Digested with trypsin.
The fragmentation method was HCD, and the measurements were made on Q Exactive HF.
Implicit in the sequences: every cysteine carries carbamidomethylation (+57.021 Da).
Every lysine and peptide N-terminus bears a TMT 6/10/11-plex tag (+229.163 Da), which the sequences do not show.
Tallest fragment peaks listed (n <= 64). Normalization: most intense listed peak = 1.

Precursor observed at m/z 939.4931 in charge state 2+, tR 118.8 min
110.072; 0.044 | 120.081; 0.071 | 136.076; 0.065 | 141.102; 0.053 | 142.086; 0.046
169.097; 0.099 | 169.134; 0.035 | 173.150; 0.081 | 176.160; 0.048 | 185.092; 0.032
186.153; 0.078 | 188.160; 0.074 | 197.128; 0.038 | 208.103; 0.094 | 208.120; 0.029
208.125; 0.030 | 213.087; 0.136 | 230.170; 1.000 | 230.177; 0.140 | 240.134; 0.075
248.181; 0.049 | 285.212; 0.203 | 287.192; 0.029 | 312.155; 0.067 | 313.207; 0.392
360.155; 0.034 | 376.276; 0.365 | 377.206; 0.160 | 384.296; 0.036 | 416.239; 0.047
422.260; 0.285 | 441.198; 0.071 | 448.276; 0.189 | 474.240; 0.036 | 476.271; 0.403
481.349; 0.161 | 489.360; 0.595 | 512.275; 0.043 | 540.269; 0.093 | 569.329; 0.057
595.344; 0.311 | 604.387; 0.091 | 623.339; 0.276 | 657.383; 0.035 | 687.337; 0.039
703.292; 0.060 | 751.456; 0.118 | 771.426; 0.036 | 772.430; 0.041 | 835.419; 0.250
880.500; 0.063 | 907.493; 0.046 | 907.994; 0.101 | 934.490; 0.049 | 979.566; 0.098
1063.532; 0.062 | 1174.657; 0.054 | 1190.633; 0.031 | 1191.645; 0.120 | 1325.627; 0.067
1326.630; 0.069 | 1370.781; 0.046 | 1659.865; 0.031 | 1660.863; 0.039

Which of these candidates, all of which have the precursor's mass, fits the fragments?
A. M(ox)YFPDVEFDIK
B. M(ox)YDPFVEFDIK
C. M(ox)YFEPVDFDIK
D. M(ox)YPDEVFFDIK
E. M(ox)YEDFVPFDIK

Answer: A
The matched b and y ions number 10 for A, 8 for B, 8 for C, 6 for D and 6 for E.

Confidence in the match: confident, 99%
Peak annotations:
  230.170 whole tag
  489.360 y2
  476.271 b2-CH4SO
  376.276 y1
  623.339 b3-CH4SO
  835.419 b5-CH4SO
  377.206 b1
  1191.645 y8
  751.456 y4
  979.566 y6
  540.269 b2
  604.387 y3
  120.081 imm. F
  441.198 PDVE internal
  1326.630 b9-CH4SO iso1
  312.155 PDV internal
  1325.627 b9-CH4SO
  136.076 imm. Y
  880.500 y5
  1063.532 b7-CH4SO
  703.292 PDVEFD internal
  934.490 b6-CH4SO
  907.493 p-CH4SO 2+
  512.275 a2
  687.337 b3
  360.155 FPD internal